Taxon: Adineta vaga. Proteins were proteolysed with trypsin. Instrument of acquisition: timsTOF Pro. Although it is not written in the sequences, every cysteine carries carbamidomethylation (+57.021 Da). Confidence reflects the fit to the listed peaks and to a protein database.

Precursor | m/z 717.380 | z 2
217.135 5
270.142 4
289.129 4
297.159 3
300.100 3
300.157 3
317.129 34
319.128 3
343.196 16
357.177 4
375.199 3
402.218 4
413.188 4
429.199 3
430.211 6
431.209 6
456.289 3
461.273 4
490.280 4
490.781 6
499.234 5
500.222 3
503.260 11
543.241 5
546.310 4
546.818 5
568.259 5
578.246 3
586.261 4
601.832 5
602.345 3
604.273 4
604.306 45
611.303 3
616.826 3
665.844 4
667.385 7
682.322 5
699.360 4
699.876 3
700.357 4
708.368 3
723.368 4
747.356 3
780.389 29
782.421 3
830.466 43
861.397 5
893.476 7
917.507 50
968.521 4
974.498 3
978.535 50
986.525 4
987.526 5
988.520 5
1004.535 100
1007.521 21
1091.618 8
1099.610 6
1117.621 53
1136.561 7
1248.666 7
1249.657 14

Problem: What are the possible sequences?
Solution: NAMLSSLLTQEAR 99%

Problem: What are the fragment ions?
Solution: y3 at 375.20, y4 at 503.26, y5 at 604.31, y7 at 830.47, y8 at 917.51, y9 at 1004.54, y10 at 1117.62, y11 at 1248.67, b3 at 317.13, b4 at 430.21, b6 at 604.27, y6-NH3 at 700.36, y9-H2O at 986.53, y9-NH3 at 987.53, y10-H2O at 1099.61, b3-NH3 at 300.10, b4-NH3 at 413.19, b5-H2O at 499.23, b5-NH3 at 500.22, b6-H2O at 586.26, b7-H2O at 699.36, a3 at 289.13, a4 at 402.22, p-H2O(2+) at 708.37, int. LTQ at 343.20

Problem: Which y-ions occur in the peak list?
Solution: y3, y4, y5, y7, y8, y9, y10 and y11.